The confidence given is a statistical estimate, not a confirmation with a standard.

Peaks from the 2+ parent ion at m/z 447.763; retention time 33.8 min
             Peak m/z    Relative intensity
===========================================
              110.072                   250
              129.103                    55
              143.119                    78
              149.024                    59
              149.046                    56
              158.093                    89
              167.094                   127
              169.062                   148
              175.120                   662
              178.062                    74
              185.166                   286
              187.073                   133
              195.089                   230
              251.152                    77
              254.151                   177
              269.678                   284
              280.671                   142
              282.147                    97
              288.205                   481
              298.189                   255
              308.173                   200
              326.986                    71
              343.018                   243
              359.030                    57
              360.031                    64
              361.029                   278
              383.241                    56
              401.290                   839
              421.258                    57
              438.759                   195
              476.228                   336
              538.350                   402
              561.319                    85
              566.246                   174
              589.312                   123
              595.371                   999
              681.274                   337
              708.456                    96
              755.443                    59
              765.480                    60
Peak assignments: 110.07 immonium H, 158.09 y_1-NH3, 167.09 int. GH-CO, 169.06 b_2-H2O, 175.12 y_1, 187.07 b_2, 195.09 int. GH, 251.15 int. HL, 269.68 y_4++, 282.15 b_3-H2O, 288.21 y_2, 298.19 y_5++, 308.17 int. IGH, 383.24 y_7++, 401.29 y_3, 421.26 int. IGHL, 438.76 precursor-H2O++, 476.23 b_5-H2O, 538.35 y_4, 589.31 b_6-H2O, 595.37 y_5, 708.46 y_6, 765.48 y_7
Assignment: Q[+0.9840]GIGHLLR
ID confidence: 99%
Modifications: deamidation on Q1
Formula: C39H67N13O11
Calculated monoisotopic mass: 893.5083 Da
Source protein: Spartin (SPART, Q8N0X7)
Protein positions: 48-55

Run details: The sample was prepared from Homo sapiens. Peptides were generated by digestion with trypsin. These are HCD spectra.